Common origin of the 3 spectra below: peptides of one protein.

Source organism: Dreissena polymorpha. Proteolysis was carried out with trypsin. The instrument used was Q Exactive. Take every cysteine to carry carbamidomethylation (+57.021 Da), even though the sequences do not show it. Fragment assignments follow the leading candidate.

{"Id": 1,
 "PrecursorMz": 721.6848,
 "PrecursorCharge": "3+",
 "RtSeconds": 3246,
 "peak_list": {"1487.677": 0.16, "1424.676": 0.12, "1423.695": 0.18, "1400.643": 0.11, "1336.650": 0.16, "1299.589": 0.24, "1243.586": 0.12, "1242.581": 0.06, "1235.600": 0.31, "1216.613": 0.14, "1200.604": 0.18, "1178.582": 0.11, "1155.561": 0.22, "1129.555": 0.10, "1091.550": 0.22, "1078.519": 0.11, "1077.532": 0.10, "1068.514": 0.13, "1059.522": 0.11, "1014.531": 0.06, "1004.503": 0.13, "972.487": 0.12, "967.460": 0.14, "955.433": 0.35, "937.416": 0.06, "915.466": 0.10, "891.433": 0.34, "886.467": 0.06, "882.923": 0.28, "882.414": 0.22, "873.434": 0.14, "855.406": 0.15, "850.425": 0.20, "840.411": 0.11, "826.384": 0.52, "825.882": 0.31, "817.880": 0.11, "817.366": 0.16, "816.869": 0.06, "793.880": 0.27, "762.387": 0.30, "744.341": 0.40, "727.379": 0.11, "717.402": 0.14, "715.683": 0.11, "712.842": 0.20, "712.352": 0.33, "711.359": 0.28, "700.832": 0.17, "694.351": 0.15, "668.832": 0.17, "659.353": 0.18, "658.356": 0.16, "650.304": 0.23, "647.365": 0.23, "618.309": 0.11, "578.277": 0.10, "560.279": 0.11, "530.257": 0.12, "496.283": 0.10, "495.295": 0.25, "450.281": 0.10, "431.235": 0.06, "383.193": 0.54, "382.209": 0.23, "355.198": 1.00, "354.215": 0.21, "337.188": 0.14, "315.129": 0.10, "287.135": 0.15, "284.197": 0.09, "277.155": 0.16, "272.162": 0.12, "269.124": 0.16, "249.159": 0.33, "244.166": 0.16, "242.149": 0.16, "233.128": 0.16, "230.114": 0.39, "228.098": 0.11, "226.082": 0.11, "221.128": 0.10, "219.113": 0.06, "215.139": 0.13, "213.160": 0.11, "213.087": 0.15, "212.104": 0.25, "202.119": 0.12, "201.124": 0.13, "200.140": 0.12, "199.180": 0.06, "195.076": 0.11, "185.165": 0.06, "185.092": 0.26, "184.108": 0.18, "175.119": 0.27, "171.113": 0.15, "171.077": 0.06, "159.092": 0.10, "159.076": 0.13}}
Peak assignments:
- 202.119: a2
- 212.104: b2-H2O
- 213.087: b2-NH3
- 230.114: b2
- 269.124: b3-H2O
- 272.162: int(TGI)
- 277.155: y2-NH3
- 284.197: int(GIL)
- 287.135: b3
- 382.209: b4-H2O
- 383.193: b4-NH3
- 450.281: y3
- 495.295: b5-H2O
- 496.283: b5-NH3
- 578.277: y9 2+
- 618.309: y11-CH4SO 2+
- 647.365: y5-CH4SO
- 650.304: y11 2+
- 658.356: b6-H2O
- 668.832: y12-CH4SO 2+
- 700.832: y12 2+
- 711.359: y5
- 715.683: prec-H2O 3+
- 744.341: y13 2+
- 762.387: y6-CH4SO
- 793.880: y14-CH4SO 2+
- 816.869: y14-H2O 2+
- 817.366: y14-NH3 2+
- 825.882: y14 2+
- 826.384: y6
- 882.414: y15 2+
- 882.923: y15 2+ M+1
- 891.433: y7-CH4SO
- 937.416: y7-H2O
- 955.433: y7
- 967.460: y17 2+
- 1068.514: y8
- 1077.532: b11-H2O
- 1078.519: b11-NH3
- 1091.550: y9-CH4SO
- 1155.561: y9
- 1178.582: y10-CH4SO
- 1235.600: y11-CH4SO
- 1242.581: y10
- 1299.589: y11
- 1336.650: y12-CH4SO
- 1400.643: y12
- 1487.677: y13
Candidates, best first:
1. QTGILYSTGSSLEDM[Oxidation]NRFK [high, 99%]

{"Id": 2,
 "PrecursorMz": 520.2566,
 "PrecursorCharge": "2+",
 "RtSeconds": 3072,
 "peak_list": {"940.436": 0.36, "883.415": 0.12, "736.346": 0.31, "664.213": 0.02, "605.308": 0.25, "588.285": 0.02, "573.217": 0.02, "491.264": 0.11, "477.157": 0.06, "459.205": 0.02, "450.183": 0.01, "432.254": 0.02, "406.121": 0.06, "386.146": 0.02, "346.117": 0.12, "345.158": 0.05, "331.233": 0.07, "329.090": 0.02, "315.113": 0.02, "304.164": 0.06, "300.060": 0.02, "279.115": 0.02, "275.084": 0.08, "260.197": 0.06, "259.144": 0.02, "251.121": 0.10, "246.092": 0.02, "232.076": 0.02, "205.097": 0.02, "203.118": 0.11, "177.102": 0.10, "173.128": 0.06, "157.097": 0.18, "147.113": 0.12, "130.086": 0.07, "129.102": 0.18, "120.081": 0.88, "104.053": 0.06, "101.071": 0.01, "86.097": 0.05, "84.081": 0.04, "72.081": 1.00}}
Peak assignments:
- 72.081: imm(V)
- 84.081: imm(K-NH3)
- 86.097: imm(L/I)
- 104.053: imm(M)
- 120.081: imm(F)
- 129.102: a2
- 130.086: y1-NH3
- 147.113: y1
- 157.097: b2
- 177.102: int(GF-CO)
- 205.097: int(GF)
- 232.076: int(CA)
- 246.092: int(MN)
- 251.121: int(FM-CO)
- 260.197: y2
- 279.115: int(FM)
- 304.164: b3
- 331.233: y3
- 345.158: int(CAL)
- 346.117: int(NCA)
- 406.121: int(MNC)
- 450.183: int(GFMN)
- 477.157: int(MNCA)
- 491.264: y4
- 588.285: y5-NH3
- 605.308: y5
- 736.346: y6
- 883.415: y7
- 940.436: y8
Candidates, best first:
1. VGFMNCALK [high, 99%]

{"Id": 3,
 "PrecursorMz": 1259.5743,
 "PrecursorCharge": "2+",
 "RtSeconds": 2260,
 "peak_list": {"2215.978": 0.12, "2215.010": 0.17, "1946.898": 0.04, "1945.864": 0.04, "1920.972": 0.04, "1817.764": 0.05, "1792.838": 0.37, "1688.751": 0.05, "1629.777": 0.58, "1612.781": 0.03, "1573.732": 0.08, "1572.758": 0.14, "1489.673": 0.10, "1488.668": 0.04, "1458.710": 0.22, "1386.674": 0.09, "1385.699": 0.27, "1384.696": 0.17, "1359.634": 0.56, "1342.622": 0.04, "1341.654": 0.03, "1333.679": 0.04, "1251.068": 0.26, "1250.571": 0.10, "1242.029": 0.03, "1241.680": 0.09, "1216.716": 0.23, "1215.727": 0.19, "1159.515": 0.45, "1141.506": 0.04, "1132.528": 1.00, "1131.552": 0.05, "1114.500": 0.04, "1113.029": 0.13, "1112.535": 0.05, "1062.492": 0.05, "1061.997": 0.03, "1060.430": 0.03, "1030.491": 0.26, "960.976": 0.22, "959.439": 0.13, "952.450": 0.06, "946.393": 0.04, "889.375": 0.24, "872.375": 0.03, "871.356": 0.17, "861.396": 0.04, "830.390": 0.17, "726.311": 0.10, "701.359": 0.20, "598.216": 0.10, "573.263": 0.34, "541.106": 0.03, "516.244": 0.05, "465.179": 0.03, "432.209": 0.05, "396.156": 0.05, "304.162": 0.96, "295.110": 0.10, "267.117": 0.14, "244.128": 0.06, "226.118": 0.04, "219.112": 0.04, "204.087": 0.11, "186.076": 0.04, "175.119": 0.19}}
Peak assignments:
- 175.119: y1
- 244.128: int(DK)
- 267.117: a2
- 295.110: b2
- 304.162: y2
- 396.156: b3
- 432.209: int(TSDK)
- 465.179: b4-H2O
- 516.244: y4
- 573.263: y5
- 598.216: b5
- 701.359: y6
- 726.311: b6
- 830.390: y7
- 871.356: b7-H2O
- 889.375: b7
- 946.393: b8
- 952.450: y17-NH3 2+
- 959.439: y8
- 960.976: y17 2+
- 1030.491: y9
- 1060.430: b9
- 1061.997: y19 2+
- 1062.492: y19 2+ M+1
- 1112.535: y20 2+
- 1113.029: y20 2+ M+1
- 1141.506: b10-H2O
- 1159.515: b10
- 1250.571: prec-H2O 2+
- 1251.068: prec-NH3 2+
- 1341.654: y12-H2O
- 1342.622: b12-NH3
- 1359.634: b12
- 1458.710: y13
- 1488.668: b13
- 1572.758: y14
- 1629.777: y15
- 1688.751: b15
- 1792.838: y16
- 1817.764: b16
- 1945.864: b17
- 2215.010: b20
Candidates, best first:
1. YMTSDKYGNVTVEAEEKGPDER [high, 99%]

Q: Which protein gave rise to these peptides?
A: Fascin (DPMN_023724, A0A9D4LMM8).

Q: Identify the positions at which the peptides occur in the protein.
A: VGFMNCALK (18-26), YMTSDKYGNVTVEAEEKGPDER (70-91), QTGILYSTGSSLEDMNRFK (361-379).

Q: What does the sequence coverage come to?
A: Residue count: 50 covered of 494 total (10%).